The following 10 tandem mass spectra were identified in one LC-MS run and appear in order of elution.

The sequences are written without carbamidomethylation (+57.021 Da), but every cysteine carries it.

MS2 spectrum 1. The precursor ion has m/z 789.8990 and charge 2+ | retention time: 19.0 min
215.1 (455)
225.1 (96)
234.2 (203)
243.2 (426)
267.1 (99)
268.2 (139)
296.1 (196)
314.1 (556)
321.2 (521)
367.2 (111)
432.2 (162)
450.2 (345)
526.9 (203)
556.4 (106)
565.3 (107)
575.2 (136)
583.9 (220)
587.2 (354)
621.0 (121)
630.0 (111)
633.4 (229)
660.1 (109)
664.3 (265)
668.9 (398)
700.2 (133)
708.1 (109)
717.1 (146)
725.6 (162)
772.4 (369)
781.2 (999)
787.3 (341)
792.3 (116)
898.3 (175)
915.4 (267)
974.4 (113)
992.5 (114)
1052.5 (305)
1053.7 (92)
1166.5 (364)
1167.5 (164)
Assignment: ELAVNHQSLHESSK
Posterior probability: 0.99
Lower-ranked matches: -
Mods: none
Calculated monoisotopic mass: 1577.7798 Da
Precursor error: +2.3 ppm
Protein: Uncharacterized protein YxbC (yxbC, P46327)
Location: 264-277
Ions assigned:
234.2 → y2 +SK
321.2 → y3 +S
450.2 → y4 +E
587.2 → y5 +H
700.2 → y6 +L
787.3 → y7 +S
915.4 → y8 +Q
1052.5 → y9 +H
526.9 → y9(2+)
1166.5 → y10 +N
583.9 → y10(2+)
633.4 → y11(2+) +V
668.9 → y12(2+) +A
725.6 → y13(2+) +L
243.2 → b2 +EL
314.1 → b3 +A
664.3 → b6 +VNH
792.3 → b7 +Q
992.5 → b9 +SL
565.3 → b10(2+) +H
630.0 → b11(2+) +E
432.2 → y4-H2O
898.3 → y8-NH3
225.1 → b2-H2O
296.1 → b3-H2O
974.4 → b9-H2O
215.1 → a2
781.2 → p-H2O(2+)
1053.7 → y9 isotope
1167.5 → y10 isotope

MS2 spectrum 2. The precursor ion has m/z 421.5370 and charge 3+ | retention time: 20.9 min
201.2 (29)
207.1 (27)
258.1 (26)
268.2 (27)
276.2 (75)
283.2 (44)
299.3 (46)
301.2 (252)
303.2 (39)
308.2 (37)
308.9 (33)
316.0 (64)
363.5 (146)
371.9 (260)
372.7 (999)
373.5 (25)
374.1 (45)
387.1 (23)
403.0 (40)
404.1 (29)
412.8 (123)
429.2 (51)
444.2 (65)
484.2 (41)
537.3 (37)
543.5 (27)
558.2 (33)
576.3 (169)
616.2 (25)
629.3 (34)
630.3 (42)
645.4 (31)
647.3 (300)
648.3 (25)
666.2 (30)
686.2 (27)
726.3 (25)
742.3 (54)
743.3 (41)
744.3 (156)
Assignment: HQM(ox)ALEYAAGR
Posterior probability: 0.90
Lower-ranked matches: -
Mods: oxidation on M3
Calculated monoisotopic mass: 1261.5874 Da
Precursor error: +1.4 ppm
Protein: Isochorismatase (dhbB, P45743)
Location: 186-196
Ions assigned:
303.2 → y3 +AGR
374.1 → y4 +A
537.3 → y5 +Y
666.2 → y6 +E
484.2 → b4
299.3 → b5(2+) +L
726.3 → b6 +E
363.5 → b6(2+)

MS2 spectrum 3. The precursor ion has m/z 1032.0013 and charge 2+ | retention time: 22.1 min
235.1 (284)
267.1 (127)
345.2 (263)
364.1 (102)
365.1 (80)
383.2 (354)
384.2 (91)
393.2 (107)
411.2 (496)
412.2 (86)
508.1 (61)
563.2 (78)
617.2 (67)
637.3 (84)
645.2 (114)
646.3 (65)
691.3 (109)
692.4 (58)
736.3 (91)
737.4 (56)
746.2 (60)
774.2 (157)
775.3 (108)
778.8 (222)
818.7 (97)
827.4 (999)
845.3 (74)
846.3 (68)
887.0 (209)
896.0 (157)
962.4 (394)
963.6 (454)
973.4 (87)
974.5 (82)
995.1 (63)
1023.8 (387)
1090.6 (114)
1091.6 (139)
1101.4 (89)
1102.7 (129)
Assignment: GSEHPHEAQKPEVYELRG
Posterior probability: 0.99
Lower-ranked matches: -
Mods: none
Calculated monoisotopic mass: 2061.9868 Da
Precursor error: +0.6 ppm
Protein: Large ribosomal subunit protein uL13 (rplM, P70974)
Location: 128-145
Ions assigned:
345.2 → y3 +LRG
637.3 → y5 +YE
736.3 → y6 +V
962.4 → y8 +PE
1090.6 → y9 +K
778.8 → y13(2+)
411.2 → b4
508.1 → b5 +P
645.2 → b6 +H
774.2 → b7 +E
845.3 → b8 +A
973.4 → b9 +Q
1101.4 → b10 +K
393.2 → b4-H2O
383.2 → a4
617.2 → a6
746.2 → a7
827.4 → y14(2+) or b8-H2O
1023.8 → p-NH3(2+)
412.2 → b4 isotope
737.4 → y6 isotope

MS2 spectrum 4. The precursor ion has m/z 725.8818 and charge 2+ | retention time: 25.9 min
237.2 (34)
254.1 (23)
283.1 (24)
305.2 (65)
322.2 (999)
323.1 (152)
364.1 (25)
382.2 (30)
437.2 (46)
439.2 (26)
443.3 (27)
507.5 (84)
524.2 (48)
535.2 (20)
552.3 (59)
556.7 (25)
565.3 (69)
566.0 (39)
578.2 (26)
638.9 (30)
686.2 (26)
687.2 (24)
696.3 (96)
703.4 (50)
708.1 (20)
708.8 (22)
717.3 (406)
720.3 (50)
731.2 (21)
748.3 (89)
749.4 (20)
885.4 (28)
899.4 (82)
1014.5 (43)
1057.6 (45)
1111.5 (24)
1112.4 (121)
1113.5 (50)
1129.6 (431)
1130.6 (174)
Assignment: RPQGIPVHEDFR
Posterior probability: 0.99
Lower-ranked matches: -
Mods: none
Calculated monoisotopic mass: 1449.7477 Da
Precursor error: +0.9 ppm
Protein: Putative NADP-dependent oxidoreductase YfmJ (yfmJ, O34812)
Location: 13-24
Ions assigned:
322.2 → y2 +FR
437.2 → y3 +D
703.4 → y5 +HE
899.4 → y7 +PV
254.1 → b2 +RP
382.2 → b3 +Q
439.2 → b4 +G
552.3 → b5 +I
748.3 → b7 +PV
885.4 → b8 +H
1014.5 → b9 +E
1129.6 → b10 +D
305.2 → y2-NH3
686.2 → y5-NH3
237.2 → b2-NH3
364.1 → b3-H2O
535.2 → b5-NH3
731.2 → b7-NH3
1111.5 → b10-H2O
1112.4 → b10-NH3
524.2 → a5
717.3 → p-H2O(2+)
749.4 → b7 isotope
1113.5 → b10-NH3 isotope
1130.6 → b10 isotope

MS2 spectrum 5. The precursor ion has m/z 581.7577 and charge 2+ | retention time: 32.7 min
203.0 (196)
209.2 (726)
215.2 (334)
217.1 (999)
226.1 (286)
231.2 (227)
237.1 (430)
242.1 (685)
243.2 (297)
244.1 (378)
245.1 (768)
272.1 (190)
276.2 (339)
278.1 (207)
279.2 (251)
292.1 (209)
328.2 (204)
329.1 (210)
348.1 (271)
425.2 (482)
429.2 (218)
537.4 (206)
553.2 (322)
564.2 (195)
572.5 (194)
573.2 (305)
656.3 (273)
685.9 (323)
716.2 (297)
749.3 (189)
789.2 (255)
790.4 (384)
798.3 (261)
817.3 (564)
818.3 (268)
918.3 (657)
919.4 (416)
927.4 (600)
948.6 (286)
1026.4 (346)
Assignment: DETTYQFMK
Posterior probability: 0.99
Lower-ranked matches: -
Mods: none
Calculated monoisotopic mass: 1161.5012 Da
Precursor error: -0.3 ppm
Protein: Putative pyruvyl transferase EpsI (epsI, P71058)
Location: 169-177
Ions assigned:
278.1 → y2 +MK
425.2 → y3 +F
553.2 → y4 +Q
716.2 → y5 +Y
817.3 → y6 +T
918.3 → y7 +T
245.1 → b2 +DE
328.2 → b3-H2O
429.2 → b4-H2O
217.1 → a2
818.3 → y6 isotope
919.4 → y7 isotope

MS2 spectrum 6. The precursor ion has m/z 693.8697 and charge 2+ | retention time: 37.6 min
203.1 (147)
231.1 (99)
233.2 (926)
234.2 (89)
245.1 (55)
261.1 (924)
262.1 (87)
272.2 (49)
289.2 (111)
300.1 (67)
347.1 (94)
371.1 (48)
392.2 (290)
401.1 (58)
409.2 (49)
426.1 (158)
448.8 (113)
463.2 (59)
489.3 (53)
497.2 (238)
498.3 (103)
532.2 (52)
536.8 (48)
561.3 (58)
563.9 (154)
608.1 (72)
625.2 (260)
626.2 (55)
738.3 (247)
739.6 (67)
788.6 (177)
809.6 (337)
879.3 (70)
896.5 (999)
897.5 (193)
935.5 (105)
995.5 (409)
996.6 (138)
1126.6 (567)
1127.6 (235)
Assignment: FIMVSALQAHNR
Posterior probability: 0.99
Lower-ranked matches: -
Mods: none
Calculated monoisotopic mass: 1385.7238 Da
Precursor error: +0.8 ppm
Protein: Uncharacterized sugar epimerase YhfK (yhfK, O07609)
Location: 108-119
Ions assigned:
289.2 → y2 +NR
426.1 → y3 +H
497.2 → y4 +A
625.2 → y5 +Q
738.3 → y6 +L
809.6 → y7 +A
896.5 → y8 +S
448.8 → y8(2+)
995.5 → y9 +V
1126.6 → y10 +M
563.9 → y10(2+)
261.1 → b2 +FI
392.2 → b3 +M
272.2 → y2-NH3
409.2 → y3-NH3
879.3 → y8-NH3
489.3 → y9-H2O(2+)
561.3 → b5-NH3
233.2 → a2
463.2 → a4
626.2 → y5 isotope
897.5 → y8 isotope
996.6 → y9 isotope
1127.6 → y10 isotope

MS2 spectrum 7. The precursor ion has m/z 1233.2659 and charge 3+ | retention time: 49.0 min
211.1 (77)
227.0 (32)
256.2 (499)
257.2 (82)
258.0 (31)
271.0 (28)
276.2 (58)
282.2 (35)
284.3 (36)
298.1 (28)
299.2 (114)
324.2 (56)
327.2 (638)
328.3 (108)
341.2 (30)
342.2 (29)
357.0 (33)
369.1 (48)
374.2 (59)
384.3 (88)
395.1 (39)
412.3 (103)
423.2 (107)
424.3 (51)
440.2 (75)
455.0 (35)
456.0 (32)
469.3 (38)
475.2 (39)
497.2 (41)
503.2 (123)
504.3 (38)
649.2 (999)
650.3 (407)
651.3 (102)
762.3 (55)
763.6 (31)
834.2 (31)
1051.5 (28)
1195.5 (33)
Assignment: AALAIGADGVM(ox)AEVHPDPSVALSDSAQQM(ox)AIPEFEK
Posterior probability: 0.90
Lower-ranked matches: -
Mods: oxidation on M11 and oxidation on M29
Calculated monoisotopic mass: 3696.7651 Da
Precursor error: +2.9 ppm
Protein: Protein AroA(G) (aroA, P39912)
Location: 310-345
Ions assigned:
276.2 → y2 +EK
423.2 → y3 +F
649.2 → y5 +PE
762.3 → y6 +I
256.2 → b3 +AAL
327.2 → b4 +A
440.2 → b5 +I
497.2 → b6 +G
1051.5 → b22(2+)
299.2 → a4
412.3 → a5
469.3 → a6
650.3 → y5 isotope

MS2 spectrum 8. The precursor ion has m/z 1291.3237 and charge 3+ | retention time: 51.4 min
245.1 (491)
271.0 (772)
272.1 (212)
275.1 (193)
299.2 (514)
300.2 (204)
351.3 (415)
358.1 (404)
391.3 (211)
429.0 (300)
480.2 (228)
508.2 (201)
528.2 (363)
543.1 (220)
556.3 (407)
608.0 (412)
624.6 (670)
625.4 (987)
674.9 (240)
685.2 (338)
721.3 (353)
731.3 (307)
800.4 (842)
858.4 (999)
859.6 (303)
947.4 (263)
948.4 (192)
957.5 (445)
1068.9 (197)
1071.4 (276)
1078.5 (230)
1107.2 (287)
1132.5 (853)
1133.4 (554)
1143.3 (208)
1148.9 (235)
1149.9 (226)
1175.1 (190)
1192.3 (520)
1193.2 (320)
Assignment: AAGVKEEDFGKPFIAVCNSYIDIVPGHVHLQEFGK
Posterior probability: 0.99
Lower-ranked matches: -
Mods: only the fixed ones
Calculated monoisotopic mass: 3870.9403 Da
Precursor error: +2.3 ppm
Protein: Dihydroxy-acid dehydratase (ilvD, P51785)
Location: 24-58
Ions assigned:
351.3 → y3 +FGK
480.2 → y4 +E
608.0 → y5 +Q
721.3 → y6 +L
858.4 → y7 +H
957.5 → y8 +V
1107.2 → y19(2+)
1192.3 → y21(2+) +AV
299.2 → b4
556.3 → b6 +KE
800.4 → b8 +ED
947.4 → b9 +F
1132.5 → b11 +GK
1148.9 → b21(2+)
685.2 → b7 or y18(3+)
948.4 → b9 isotope
1133.4 → b11 isotope

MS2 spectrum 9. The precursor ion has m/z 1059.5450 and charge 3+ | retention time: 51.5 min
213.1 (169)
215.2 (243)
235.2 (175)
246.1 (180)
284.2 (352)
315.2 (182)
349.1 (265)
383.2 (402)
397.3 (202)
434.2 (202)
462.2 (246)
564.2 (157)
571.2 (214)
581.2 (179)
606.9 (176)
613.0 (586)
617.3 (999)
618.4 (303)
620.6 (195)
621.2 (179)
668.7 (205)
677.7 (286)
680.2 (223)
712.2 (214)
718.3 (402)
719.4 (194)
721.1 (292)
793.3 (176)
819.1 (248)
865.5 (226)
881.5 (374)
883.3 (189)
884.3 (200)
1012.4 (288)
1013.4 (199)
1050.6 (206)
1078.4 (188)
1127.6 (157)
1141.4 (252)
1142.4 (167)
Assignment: FSNLVAQHEDVISLTIGQPDFFTPHHVK
Posterior probability: 0.99
Lower-ranked matches: -
Mods: none
Calculated monoisotopic mass: 3175.6091 Da
Precursor error: +1.3 ppm
Protein: Probable N-acetyl-LL-diaminopimelate aminotransferase (dapX, P16524)
Location: 20-47
Ions assigned:
246.1 → y2 +VK
383.2 → y3 +H
617.3 → y5 +PH
718.3 → y6 +T
865.5 → y7 +F
1012.4 → y8 +F
1127.6 → y9 +D
564.2 → y9(2+)
613.0 → y10(2+) +P
235.2 → b2 +FS
349.1 → b3 +N
462.2 → b4 +L
1141.4 → b10
571.2 → b10(2+)
621.2 → b11(2+) +V
721.1 → b13(2+) +IS
884.3 → b16(2+) +LTI
819.1 → b15-H2O(2+)
434.2 → a4
618.4 → y5 isotope
719.4 → y6 isotope
1013.4 → y8 isotope
1142.4 → b10 isotope

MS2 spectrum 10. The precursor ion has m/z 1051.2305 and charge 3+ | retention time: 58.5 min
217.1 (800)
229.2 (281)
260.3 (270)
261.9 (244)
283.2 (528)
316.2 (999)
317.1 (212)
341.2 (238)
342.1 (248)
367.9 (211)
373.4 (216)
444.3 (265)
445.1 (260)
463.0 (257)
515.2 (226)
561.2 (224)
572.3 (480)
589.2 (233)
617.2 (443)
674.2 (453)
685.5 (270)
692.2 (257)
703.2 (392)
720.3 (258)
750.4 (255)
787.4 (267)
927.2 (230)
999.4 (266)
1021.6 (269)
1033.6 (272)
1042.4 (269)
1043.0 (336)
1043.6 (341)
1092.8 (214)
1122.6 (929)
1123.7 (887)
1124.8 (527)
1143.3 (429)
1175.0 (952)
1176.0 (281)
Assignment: TDVFNGGITYSGSTISM(ox)PGKPGLGIIGAALLK
Posterior probability: 0.99
Lower-ranked matches: -
Mods: oxidation on M17
Calculated monoisotopic mass: 3150.6635 Da
Precursor error: +2.0 ppm
Protein: L-Ala-D/L-Glu epimerase (ykfB, O34508)
Location: 330-361
Ions assigned:
260.3 → y2 +LK
373.4 → y3 +L
444.3 → y4 +A
515.2 → y5 +A
572.3 → y6 +G
685.5 → y7 +I
1122.6 → y12
703.2 → y15(2+) +PGK
927.2 → y19(2+)
999.4 → y21(2+) +GS
1043.0 → y22(2+) +S
1175.0 → y24(2+) +TY
217.1 → b2 +TD
316.2 → b3 +V
1092.8 → b22(2+)
1033.6 → y22-H2O(2+)
674.2 → b7-NH3
787.4 → b8-NH3

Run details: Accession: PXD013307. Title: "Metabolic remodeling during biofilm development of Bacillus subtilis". The sample was obtained from Bacillus subtilis subsp. subtilis NCIB 3610 = ATCC 6051 = DSM 10. Sample details: strain: NCIB 3610; material: pellicle biofilm cells; time: 32 h. The protein sample was treated with trypsin for digestion. Fragmented by HCD. MS2 resolution: low (0.5 m/z tolerance).